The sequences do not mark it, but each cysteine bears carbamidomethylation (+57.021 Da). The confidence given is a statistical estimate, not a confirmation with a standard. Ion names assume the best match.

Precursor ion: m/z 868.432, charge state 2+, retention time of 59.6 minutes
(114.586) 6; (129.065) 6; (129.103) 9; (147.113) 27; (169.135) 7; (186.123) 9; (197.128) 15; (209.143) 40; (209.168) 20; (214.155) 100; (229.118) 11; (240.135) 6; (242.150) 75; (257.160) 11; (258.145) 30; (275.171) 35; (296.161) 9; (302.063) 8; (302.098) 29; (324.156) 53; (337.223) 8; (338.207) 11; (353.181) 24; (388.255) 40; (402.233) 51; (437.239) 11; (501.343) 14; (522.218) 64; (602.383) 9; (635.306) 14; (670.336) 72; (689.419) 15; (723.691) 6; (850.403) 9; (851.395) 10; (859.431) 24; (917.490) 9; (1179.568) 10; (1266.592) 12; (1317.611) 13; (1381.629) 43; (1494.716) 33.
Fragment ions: 129.103 y1-H2O, 147.113 y1, 214.155 a2, 229.118 int(ID), 242.150 b2, 257.160 y2-H2O, 258.145 y2-NH3, 275.171 y2, 337.223 b3-H2O, 338.207 b3-NH3, 388.255 y3, 402.233 y7^2, 501.343 y4, 602.383 y5, 689.419 y6, 859.431 precursor-H2O^2, 917.490 y8, 1179.568 y10, 1266.592 y11, 1381.629 y12, 1494.716 y13
Best candidate: QIIDSDM[+15.9949]NNSTLLQK
Conf.: 99%
Chemical formula: C71H122N20O28S
Explained intensity: 57%
Source protein: Foldase protein PrsA (prsA, A0A3S6QQ58)

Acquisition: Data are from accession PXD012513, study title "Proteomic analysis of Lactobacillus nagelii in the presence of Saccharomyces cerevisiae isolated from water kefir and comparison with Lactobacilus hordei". The sample: organism: Liquorilactobacillus hordei; strain: TMW 1.1822; material: whole culture cells; treatment: none (single culture); time: 10 hour; medium: water kefir medium. Digest: trypsin. The measurements used Q Exactive HF as the mass spectrometer and HCD for fragmentation.